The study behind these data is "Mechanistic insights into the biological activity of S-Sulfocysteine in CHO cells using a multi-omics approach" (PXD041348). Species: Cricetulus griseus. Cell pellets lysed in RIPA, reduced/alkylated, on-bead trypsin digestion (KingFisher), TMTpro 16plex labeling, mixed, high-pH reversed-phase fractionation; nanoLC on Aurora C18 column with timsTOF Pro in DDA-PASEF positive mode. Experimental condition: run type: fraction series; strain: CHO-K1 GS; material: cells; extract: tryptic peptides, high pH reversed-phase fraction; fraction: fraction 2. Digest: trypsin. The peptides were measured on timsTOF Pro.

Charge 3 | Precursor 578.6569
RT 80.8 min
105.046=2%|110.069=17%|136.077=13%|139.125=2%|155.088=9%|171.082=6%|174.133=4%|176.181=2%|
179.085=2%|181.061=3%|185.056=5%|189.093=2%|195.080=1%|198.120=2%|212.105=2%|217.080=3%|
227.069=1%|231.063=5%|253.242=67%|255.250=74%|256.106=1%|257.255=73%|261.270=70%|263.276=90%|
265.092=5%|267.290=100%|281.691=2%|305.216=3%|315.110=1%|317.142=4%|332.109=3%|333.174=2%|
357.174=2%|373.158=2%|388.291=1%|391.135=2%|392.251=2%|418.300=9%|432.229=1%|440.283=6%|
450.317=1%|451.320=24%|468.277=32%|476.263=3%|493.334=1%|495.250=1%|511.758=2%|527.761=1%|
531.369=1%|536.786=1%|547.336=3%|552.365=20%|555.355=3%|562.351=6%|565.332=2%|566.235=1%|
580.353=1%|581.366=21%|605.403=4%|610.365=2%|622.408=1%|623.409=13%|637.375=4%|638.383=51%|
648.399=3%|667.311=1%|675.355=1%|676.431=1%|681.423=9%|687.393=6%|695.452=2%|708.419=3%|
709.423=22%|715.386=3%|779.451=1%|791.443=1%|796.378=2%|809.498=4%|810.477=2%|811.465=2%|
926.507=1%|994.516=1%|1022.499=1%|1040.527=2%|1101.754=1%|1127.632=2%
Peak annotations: [(451.320, "y1 +K[TMTpro]"), (552.365, "y2 +T"), (623.409, "y3 +A"), (468.277, "b1 +[TMTpro]-Y"), (581.366, "b2 +I"), (638.383, "b3 +G"), (709.423, "b4 +A"), (810.477, "b5 +T"), (1040.527, "b7 +DD"), (605.403, "y3-H2O"), (676.431, "y4-H2O"), (791.443, "y5-H2O"), (1022.499, "b7-H2O"), (440.283, "a1"), (681.423, "a4"), (332.109, "int TDD"), (136.077, "immonium Y"), (305.216, "cleaved tag")]
Proposed peptides: {"[TMTpro]-YIGATDDAATK[TMTpro]": "firm, 99%"}
Mods: a TMTpro tag on the N-terminus and a TMTpro tag on K11 | Chemical formula: C64[13C]14H126N14[15N]4O25 | Bonds covered: 9 of 10 | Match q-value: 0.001 | Measured neutral mass: 1732.949 Da | Termini: one end was not made by the enzyme